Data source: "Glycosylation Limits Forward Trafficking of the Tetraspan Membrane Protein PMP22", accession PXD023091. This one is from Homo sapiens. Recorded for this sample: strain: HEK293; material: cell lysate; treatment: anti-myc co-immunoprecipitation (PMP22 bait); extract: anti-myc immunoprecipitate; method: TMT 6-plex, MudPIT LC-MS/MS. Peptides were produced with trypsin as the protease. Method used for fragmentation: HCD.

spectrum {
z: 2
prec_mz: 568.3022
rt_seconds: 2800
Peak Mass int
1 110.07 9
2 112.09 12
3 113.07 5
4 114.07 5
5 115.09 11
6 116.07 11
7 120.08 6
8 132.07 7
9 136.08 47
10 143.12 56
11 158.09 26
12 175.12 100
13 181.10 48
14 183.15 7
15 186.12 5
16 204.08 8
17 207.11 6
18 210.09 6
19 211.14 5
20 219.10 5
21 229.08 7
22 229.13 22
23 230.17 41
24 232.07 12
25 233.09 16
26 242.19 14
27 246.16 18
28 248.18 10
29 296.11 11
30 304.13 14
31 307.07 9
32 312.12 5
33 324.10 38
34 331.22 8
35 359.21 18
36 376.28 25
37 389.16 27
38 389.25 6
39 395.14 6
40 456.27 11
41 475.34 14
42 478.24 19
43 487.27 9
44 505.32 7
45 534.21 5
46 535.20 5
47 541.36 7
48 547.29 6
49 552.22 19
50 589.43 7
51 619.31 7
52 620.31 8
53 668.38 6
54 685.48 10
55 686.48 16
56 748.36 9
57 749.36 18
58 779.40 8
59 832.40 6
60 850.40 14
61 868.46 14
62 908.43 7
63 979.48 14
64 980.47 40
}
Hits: {"[TMT6plex]-EQMETIR": 0.80}
Precursor neutral mass: 1134.590 Da
Ions assigned: 112.09 is immonium R-17; 158.09 is y1-17; 175.12 is y1; 230.17 is tag ion; 331.22 is a1; 359.21 is b1; 389.25 is y3; 487.27 is b2